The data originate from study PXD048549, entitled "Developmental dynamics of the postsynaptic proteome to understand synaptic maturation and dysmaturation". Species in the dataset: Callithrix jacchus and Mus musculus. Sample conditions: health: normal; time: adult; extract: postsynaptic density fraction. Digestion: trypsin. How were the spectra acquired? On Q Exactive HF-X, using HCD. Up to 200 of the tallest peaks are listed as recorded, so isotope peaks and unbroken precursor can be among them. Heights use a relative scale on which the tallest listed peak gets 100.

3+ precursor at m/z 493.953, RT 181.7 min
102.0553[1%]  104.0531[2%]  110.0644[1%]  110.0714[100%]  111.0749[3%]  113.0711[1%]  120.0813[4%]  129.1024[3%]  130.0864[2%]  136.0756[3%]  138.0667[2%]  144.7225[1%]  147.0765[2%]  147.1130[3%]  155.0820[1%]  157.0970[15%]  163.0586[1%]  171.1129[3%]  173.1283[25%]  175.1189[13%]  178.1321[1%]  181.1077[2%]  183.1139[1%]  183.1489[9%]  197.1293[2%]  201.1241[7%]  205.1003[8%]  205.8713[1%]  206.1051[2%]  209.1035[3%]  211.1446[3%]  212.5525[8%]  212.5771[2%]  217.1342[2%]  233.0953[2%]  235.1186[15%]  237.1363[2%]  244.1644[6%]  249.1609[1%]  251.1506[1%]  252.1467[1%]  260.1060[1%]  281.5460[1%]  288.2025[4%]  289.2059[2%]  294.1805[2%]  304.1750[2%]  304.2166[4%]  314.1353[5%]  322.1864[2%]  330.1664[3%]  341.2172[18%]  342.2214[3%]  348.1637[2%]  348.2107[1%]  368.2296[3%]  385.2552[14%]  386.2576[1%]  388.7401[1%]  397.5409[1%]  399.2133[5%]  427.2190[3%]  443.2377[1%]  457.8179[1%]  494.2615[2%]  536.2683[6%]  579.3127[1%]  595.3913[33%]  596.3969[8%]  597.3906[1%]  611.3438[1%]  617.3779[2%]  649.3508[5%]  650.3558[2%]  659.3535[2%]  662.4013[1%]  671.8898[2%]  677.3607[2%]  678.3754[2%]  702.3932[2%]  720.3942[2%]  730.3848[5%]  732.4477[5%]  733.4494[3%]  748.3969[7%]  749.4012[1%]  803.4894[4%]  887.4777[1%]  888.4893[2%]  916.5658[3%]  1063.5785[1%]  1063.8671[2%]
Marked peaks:
mz,ion
175.1189,y1 +R
288.2025,y2 +I
385.2552,y3 +P
595.3913,y5 +PI
732.4477,y6 +H
803.4894,y7 +A
916.5658,y8 +L
671.8898,y12^2
235.1186,b2 +HP
677.3607,b6
748.3969,b7 +A
368.2296,y3-NH3
659.3535,b6-H2O
730.3848,b7-H2O
181.1077,int(AH-CO)
183.1489,int(PI-CO)
209.1035,int(AH)
211.1446,int(PI)
314.1353,int(PTD)
322.1864,int(LAH)
330.1664,int(TDL)
427.2190,int(PTDL)
110.0714,imm(H)
111.0749,imm(H)+i
386.2576,y3+i
596.3969,y5+i
733.4494,y6+i
749.4012,b7+i
Top candidate: HPTDLLAHPIPIR (99%)
Monoisotopic mass: 1478.8358 Da; Backbone bonds with an ion: 9 of 12; Protein's organism: Callithrix jacchus; Neutral mass: 1478.837 Da; Order taken from the database: T3-L5, P9-I10